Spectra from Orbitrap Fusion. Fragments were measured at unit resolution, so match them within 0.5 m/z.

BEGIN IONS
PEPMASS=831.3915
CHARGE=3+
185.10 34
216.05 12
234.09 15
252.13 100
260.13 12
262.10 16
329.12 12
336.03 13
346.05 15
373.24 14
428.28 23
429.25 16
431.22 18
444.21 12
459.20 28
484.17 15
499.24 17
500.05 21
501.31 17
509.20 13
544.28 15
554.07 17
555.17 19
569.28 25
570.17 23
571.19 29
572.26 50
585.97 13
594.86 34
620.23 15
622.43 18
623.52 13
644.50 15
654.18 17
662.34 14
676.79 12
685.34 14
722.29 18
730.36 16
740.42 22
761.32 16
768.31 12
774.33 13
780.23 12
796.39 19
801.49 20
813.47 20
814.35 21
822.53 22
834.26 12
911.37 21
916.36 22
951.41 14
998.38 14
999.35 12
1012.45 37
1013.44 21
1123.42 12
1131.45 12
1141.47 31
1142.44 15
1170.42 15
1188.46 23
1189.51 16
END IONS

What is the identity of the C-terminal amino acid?
The residue is lysine (K).

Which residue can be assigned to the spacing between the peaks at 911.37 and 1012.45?
The observed gap, 101.08, agrees with the residue mass of threonine (T), 101.05.

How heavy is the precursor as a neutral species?
Neutral mass = 3 × (m/z − 1.00728) = 2491.153 Da.

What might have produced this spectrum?
  K(+8)PLHADMDTNGYETDNLTTDPK(+8) | 0.99

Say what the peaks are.
y2	252.13
y9	1012.45
b11 2+	594.86
y10	1141.47
y10 2+	571.19
y5	569.28
b11	1188.46
b8	916.36
y8	911.37
y9 isotope	1013.44
b7	801.49
y7	796.39
b11 isotope	1189.51
b4	484.17
y10 isotope	1142.44
b2	234.09
b9 2+	509.20
b10	1131.45
b12 2+	676.79
b2-H2O	216.05

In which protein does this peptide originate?
Mesoderm induction early response protein 1 (MIER1, Q8N108), residues 435 to 456.